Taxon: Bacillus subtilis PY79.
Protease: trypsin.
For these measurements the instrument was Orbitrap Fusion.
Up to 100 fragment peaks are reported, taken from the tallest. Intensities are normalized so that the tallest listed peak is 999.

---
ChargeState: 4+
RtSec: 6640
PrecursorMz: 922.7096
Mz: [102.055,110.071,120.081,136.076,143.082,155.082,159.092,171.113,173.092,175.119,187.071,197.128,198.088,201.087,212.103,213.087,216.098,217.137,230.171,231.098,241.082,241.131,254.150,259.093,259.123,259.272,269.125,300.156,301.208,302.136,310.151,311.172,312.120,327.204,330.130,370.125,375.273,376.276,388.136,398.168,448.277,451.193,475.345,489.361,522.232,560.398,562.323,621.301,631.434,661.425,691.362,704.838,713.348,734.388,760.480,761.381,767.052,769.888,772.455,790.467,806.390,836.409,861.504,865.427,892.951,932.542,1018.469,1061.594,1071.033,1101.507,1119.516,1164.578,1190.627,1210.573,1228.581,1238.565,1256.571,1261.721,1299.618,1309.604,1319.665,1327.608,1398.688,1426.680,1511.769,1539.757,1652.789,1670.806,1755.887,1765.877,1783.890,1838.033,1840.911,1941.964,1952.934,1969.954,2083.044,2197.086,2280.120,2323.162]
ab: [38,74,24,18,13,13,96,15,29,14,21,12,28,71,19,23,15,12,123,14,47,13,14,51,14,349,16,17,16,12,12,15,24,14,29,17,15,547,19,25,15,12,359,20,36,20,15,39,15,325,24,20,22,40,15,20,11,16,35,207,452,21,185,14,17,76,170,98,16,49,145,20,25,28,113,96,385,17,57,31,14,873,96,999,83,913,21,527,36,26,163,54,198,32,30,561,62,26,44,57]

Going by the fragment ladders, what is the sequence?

Charge 4+ and m/z 922.7096 put the neutral mass of the precursor at 3686.809 Da.

y fragments, read from the C-terminus, starting with one water and one proton (19.018):
y1 376.276: +357.258 = K(+229.16)
y2 475.345: +99.069 = V
y3 661.425: +186.080 = W
y4 790.467: +129.042 = E
y5 861.504: +71.037 = A
y6 932.542: +71.038 = A
y8 1190.627: +258.085 = possibly E + E
y9 1319.665: +129.038 = E
Step from the final y ion to the whole peptide (MH+): 2368.15 = an unread stretch

b ladder (N-terminus first), start = proton (1.007):
b1 301.208: +300.201 = A with the terminal +229.16
b2 448.277: +147.069 = F
b3 562.323: +114.046 = N
b4 691.362: +129.039 = E
b5 806.390: +115.028 = D
b7 1018.469: +212.079 = maybe D + P; order not shown
b8 1119.516: +101.047 = T
b9 1256.571: +137.055 = H
b10 1327.608: +71.037 = A
b11 1426.680: +99.072 = V
b12 1539.757: +113.077 = L/I
b13 1670.806: +131.049 = M
b14 1783.890: +113.084 = L/I
b15 1840.911: +57.021 = G
b16 1969.954: +129.043 = E
b17 2083.044: +113.090 = L/I
b 2197.086: +114.042 = possibly N, or G + G

Given the precursor mass, the b ion at 2197.086 and the y ion at 1319.665 break bonds that are 172.07 apart: maybe A + T; order not shown

What the steps support is (tmt)-AFNED[212.079]THAVLMLGEL[114.042][172.07]E[258.085]AAEWVK(tmt); they leave the rest open. L is written for L/I.

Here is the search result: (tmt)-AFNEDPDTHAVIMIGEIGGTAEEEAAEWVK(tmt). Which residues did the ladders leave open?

PD accounts for the 212.079 gap (calc. 212.080).
GG accounts for the 114.042 gap (calc. 114.043).
TA accounts for the 172.07 gap (calc. 172.085).
EE accounts for the 258.085 gap (calc. 258.085).
The peptide's calculated mass is 3686.818 Da.

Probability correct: 99%
Annotation: imm E 102.055, imm H 110.071, imm F 120.081, int(AA) 143.082, int(TA-H2O) 155.082, imm W 159.092, int(AV) 171.113, int(TA) 173.092, int(GE) 187.071, int(GGT-H2O) 198.088, int(AE) 201.087, int(DP) 213.087, int(GGT) 216.098, tag ion 230.171, int(EE-CO) 231.098, int(EE-H2O) 241.082, int(EE) 259.093, int(IGE) 300.156, b1 301.208, int(TAE) 302.136, int(THA) 310.151, int(AEE-H2O) 312.120, int(AEE) 330.130, int(EEE-H2O) 370.125, y1 376.276, int(EEE) 388.136, b2 448.277, int(PDTH) 451.193, y2 475.345, int(PDTHA) 522.232, b3 562.323, int(PDTHAV) 621.301, y3 661.425, b4 691.362, b11-H2O++ 704.838, b12-H2O++ 761.381, y4-H2O 772.455, y4 790.467, b5 806.390, y5 861.504, y6 932.542, b7 1018.469, b8-H2O 1101.507, b8 1119.516, y8 1190.627, a9 1228.581, b9-H2O 1238.565, b9 1256.571, a10 1299.618, b10-H2O 1309.604, y9 1319.665, b10 1327.608, a11 1398.688, b11 1426.680, a12 1511.769, b12 1539.757, b13-H2O 1652.789, b13 1670.806, a14 1755.887, b14-H2O 1765.877, b14 1783.890, b15 1840.911, a16 1941.964, b16-NH3 1952.934, b16 1969.954, b17 2083.044, b19 2197.086, b20-H2O 2280.120